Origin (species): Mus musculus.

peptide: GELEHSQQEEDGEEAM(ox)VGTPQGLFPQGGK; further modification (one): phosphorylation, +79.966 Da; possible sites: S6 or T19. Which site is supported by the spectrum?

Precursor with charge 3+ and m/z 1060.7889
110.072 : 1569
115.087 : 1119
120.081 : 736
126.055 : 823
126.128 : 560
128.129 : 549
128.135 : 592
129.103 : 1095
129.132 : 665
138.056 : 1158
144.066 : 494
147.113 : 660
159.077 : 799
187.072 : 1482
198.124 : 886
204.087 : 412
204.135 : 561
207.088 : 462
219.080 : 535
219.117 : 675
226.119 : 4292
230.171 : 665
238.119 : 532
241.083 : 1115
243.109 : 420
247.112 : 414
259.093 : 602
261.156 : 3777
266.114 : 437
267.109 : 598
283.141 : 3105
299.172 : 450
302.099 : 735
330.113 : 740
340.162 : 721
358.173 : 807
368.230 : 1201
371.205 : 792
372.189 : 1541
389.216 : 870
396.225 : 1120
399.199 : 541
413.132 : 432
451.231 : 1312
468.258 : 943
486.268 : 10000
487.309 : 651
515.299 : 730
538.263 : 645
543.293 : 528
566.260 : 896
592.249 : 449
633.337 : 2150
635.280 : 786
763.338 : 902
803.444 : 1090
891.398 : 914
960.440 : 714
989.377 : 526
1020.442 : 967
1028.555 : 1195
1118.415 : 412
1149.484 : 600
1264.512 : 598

The observation of b(8) at 989.377 and b(9) at 1118.415 is consistent with S6 and inconsistent with T19. The modification resides on S6; written in full, GELEHS(ph)QQEEDGEEAM(ox)VGTPQGLFPQGGK.

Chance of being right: 99%
Matched peaks: {"immonium H": 110.072, "immonium F": 120.081, "y(1)-H2O": 129.103, "y(1)": 147.113, "a(2)": 159.077, "b(2)": 187.072, "int. PQ-CO": 198.124, "y(2)": 204.135, "int. AM(ox)": 219.080, "int. M(ox)V-CO": 219.117, "int. PQ": 226.119, "int. EE-H2O": 241.083, "int. QGG": 243.109, "int. M(ox)V": 247.112, "int. EE": 259.093, "y(3)": 261.156, "int. EH": 267.109, "int. PQG": 283.141, "int. QGL": 299.172, "int. EDG": 302.099, "int. PQGG": 340.162, "y(4)-H2O": 371.205, "y(4)-NH3": 372.189, "y(4)": 389.216, "int. PQGL": 396.225, "y(5)": 486.268, "a(5)": 538.263, "int. PQGLF": 543.293, "b(5)": 566.260, "y(6)": 633.337, "b(6)-H3PO4": 635.280, "b(7)-H3PO4": 763.338, "y(8)": 803.444, "b(8)-H3PO4": 891.398, "b(8)": 989.377, "b(9)-H3PO4": 1020.442, "y(10)": 1028.555, "b(9)": 1118.415, "b(10)-H3PO4": 1149.484, "b(11)-H3PO4": 1264.512}